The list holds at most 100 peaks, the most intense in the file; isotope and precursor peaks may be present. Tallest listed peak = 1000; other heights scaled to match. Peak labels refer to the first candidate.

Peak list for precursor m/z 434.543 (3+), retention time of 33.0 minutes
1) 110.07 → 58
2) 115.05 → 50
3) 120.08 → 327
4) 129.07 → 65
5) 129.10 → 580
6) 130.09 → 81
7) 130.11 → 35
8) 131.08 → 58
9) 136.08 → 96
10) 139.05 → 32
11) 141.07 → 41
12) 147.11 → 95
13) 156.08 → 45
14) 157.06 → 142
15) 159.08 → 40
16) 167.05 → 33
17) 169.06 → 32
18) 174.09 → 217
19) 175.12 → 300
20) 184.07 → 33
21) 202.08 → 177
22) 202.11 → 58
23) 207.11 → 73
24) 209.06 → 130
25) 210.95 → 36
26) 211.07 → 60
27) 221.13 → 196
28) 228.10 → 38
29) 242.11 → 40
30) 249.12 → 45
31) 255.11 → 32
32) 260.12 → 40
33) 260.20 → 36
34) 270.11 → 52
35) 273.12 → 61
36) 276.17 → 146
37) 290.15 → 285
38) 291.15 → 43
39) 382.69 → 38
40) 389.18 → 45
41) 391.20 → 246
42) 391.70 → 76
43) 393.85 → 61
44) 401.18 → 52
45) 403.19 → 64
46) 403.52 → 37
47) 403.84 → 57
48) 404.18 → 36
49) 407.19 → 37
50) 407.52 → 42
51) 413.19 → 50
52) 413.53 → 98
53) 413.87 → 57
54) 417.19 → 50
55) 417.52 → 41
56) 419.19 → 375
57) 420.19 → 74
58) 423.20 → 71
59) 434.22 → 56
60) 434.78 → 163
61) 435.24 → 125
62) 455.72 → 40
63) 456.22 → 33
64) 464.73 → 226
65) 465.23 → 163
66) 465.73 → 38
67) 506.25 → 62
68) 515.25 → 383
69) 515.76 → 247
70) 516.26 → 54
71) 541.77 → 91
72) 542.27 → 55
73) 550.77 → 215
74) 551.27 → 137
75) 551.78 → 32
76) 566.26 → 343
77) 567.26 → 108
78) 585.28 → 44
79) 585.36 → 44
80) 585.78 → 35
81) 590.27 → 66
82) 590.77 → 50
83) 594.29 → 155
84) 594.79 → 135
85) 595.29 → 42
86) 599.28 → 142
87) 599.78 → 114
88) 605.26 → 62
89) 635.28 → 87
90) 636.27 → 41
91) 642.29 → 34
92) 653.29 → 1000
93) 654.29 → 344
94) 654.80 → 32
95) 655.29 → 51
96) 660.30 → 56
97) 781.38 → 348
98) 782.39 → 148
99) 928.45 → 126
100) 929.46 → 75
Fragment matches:
120.08  immonium F
131.08  int. SA-CO
141.07  int. SA-H2O
159.08  int. SA
174.09  a2
175.12  y1
184.07  b2-H2O
202.08  b2
221.13  int. TF-CO
242.11  int. SAT-H2O
249.12  int. TF
255.11  b3-H2O
260.12  int. SAT
273.12  b3
276.17  int. FK
290.15  y2
291.15  y2+i
382.69  y6-NH3²⁺
391.20  y6²⁺
391.70  y6²⁺+i
401.18  y3-H2O
419.19  y3
420.19  y3+i
455.72  y7-H2O²⁺
456.22  y7-H2O²⁺+i
464.73  y7²⁺
465.23  y7²⁺+i
465.73  y7²⁺+2i
506.25  y8-H2O²⁺
515.25  y8²⁺
515.76  y8²⁺+i
516.26  y8²⁺+2i
541.77  y9-H2O²⁺
542.27  y9-H2O²⁺+i
550.77  y9²⁺
551.27  y9²⁺+i
551.78  y9²⁺+2i
566.26  y4
567.26  y4+i
585.28  y10-H2O²⁺
585.78  y10-H2O²⁺+i
594.29  y10²⁺
594.79  y10²⁺+i
595.29  y10²⁺+2i
635.28  y5-H2O
653.29  y5
654.29  y5+i
655.29  y5+2i
781.38  y6
782.39  y6+i
928.45  y7
929.46  y7+i
Ranked matches:
* NSATFKSFEDR (prob. 99%)
Mods: none
Bond coverage: 10 of 10
From protein: Tumor protein D54 (TPD52L2, O43399)
Location: 160-170
Species: Homo sapiens
Residues the ladder does not order: none

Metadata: Species sampled: Homo sapiens. Enzymatic digestion was performed using trypsin. The technique used to fragment the peptides was HCD.